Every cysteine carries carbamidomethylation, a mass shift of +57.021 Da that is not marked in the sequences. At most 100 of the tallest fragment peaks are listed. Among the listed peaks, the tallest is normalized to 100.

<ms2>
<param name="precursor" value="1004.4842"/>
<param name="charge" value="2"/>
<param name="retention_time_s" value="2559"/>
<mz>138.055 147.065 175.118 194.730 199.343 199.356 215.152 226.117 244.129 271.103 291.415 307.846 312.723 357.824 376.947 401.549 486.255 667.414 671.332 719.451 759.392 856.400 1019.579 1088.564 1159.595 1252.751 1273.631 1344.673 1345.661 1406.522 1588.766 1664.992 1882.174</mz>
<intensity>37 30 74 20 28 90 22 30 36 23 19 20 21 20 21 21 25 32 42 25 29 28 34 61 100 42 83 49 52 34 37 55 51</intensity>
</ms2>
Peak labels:
ion	m/z
y1	175.118
b2	244.129
b4	486.255
b6	671.332
b8	856.400
y7-CH4SO	759.392
y11-CH4SO	1159.595
y12-CH4SO	1273.631
y13-CH4SO	1344.673
b2-H2O	226.117
Leading candidate: KDLENANASLELAETSM(+15.99)R, probability 0.90
Mods: oxidation on M17
Elemental formula: C81H138N24O33S
Calculated mass: 2006.9579 Da
Matched intensity: 38%
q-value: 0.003
Neutral mass: 2006.954 Da
Residues whose order the peaks leave open: K1-D2, L3-E4, N5-A6, N7-A8, S9-M17

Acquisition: The sample was sourced from Schistosoma mansoni. The sample: material: esophageal fragment of adult worm; time: adult, 45 days after mouse infection. Digested with trypsin. Recorded on Q Exactive HF.